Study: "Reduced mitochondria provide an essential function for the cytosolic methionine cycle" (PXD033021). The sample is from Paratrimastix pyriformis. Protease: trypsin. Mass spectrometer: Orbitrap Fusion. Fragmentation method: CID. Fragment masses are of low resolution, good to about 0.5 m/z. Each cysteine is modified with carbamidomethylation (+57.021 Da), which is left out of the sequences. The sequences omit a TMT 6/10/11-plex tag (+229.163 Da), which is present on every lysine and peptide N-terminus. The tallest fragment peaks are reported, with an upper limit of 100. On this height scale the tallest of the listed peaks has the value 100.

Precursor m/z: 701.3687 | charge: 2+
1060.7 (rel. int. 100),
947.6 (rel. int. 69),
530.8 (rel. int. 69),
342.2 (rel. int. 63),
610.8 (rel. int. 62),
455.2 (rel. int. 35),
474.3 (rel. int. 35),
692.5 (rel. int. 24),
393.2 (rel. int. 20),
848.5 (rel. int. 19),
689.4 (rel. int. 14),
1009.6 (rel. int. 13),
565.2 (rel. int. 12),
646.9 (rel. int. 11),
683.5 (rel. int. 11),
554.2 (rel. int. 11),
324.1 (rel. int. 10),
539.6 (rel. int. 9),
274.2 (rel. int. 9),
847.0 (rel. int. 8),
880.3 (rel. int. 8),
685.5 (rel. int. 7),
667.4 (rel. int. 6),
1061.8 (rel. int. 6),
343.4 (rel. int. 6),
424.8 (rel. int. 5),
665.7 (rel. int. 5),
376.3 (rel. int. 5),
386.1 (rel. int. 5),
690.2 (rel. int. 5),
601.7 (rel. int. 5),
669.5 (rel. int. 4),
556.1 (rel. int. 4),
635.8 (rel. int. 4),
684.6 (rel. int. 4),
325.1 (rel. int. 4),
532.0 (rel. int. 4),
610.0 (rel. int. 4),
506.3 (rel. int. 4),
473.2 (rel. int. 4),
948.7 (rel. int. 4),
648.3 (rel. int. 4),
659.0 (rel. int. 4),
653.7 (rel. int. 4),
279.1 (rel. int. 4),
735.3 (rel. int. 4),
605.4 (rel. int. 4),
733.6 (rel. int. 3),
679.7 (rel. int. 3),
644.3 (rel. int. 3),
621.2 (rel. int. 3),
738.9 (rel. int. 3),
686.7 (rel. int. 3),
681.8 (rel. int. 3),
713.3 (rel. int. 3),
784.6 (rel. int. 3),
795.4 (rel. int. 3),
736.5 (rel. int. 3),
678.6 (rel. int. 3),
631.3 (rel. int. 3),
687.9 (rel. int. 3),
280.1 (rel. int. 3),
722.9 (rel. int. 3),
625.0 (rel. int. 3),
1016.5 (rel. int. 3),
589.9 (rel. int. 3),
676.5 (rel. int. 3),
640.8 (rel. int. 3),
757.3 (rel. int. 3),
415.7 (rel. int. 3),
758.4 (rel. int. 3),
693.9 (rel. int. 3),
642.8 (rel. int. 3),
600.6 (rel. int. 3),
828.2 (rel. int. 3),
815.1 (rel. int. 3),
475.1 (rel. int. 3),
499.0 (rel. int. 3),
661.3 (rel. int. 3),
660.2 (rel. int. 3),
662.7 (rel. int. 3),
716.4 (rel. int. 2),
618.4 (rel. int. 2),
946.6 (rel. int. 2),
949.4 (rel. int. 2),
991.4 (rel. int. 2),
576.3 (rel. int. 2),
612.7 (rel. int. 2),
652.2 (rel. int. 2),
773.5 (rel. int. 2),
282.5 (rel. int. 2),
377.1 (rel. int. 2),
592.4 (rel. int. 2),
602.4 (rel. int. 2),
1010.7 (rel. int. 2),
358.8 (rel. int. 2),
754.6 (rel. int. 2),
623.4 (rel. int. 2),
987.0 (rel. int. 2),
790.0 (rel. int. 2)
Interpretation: YPGTSLVICY 99%
Molecular formula: C62[13C]4H101N12[15N]O18S | Calculated monoisotopic mass: 1400.7213 Da | Matched intensity: 44% | Bonds covered: 6 of 9 | From protein: Pyruvate:ferredoxin oxidoreductase (PAPYR_13313, A0ABQ8U3Y7) | Protein's organism: Paratrimastix pyriformis | Precursor neutral mass: 1400.723 Da | Cleavage: one end was not made by the enzyme | Stretches of unproven order: P2-T4, C9-Y10
Matched peaks: 1060.7 b8+ | 947.6 b7+ | 342.2 y2+ | 455.2 y3+ | 692.5 prec-H2O++ | 393.2 b1+ | 848.5 b6+ | 1009.6 y9+ | 554.2 y4+ | 324.1 y2-H2O+ | 667.4 y5+ | 1061.8 b8+ M+1 | 948.7 b7+ M+1 | 648.3 b4+ | 1010.7 y9+ M+1